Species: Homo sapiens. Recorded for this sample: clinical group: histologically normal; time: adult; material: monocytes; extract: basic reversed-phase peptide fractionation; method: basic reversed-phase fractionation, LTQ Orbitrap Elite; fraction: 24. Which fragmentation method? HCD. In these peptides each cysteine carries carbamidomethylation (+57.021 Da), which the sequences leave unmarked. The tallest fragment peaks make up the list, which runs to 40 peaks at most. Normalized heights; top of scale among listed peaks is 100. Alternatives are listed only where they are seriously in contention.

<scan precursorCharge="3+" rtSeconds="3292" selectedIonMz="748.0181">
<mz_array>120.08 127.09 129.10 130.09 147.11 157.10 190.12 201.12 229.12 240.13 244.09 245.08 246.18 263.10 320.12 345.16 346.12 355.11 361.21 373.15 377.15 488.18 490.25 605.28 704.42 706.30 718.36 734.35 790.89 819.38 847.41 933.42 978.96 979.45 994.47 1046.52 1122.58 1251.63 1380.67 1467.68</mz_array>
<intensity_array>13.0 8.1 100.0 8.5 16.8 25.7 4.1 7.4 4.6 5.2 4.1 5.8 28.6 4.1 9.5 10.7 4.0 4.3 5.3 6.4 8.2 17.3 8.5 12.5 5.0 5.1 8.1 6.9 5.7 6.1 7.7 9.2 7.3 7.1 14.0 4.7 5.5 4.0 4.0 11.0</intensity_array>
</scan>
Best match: GVEGGFDLSEEKFELDEDVK
Probability: 99%
Next best: none
PTMs: none | Elemental formula: C98H148N22O38 | Calculated monoisotopic mass: 2241.0325 Da | Share of listed intensity explained: 80% | Taxon: Homo sapiens | Measured neutral mass: 2241.032 Da | Residues whose order the peaks leave open: G1-V2, G4-D7
Annotation: 147.11: y(1)+ | 246.18: y(2)+ | 361.21: y(3)+ | 490.25: y(4)+ | 605.28: y(5)+ | 718.36: y(6)+ | 847.41: y(7)+ | 994.47: y(8)+ | 1122.58: y(9)+ | 1251.63: y(10)+ | 1380.67: y(11)+ | 1467.68: y(12)+ | 734.35: y(12)++ | 790.89: y(13)++ | 978.96: y(17)++ | 157.10: b(2)+ | 819.38: b(15)++ | 130.09: y(1)-NH3+ | 129.10: a(2)+ | 201.12: internal LS | 229.12: internal VE | 244.09: internal EGG | 245.08: internal DE | 263.10: internal FD | 320.12: internal GFD | 346.12: internal SEE | 377.15: internal GGFD | 120.08: immonium F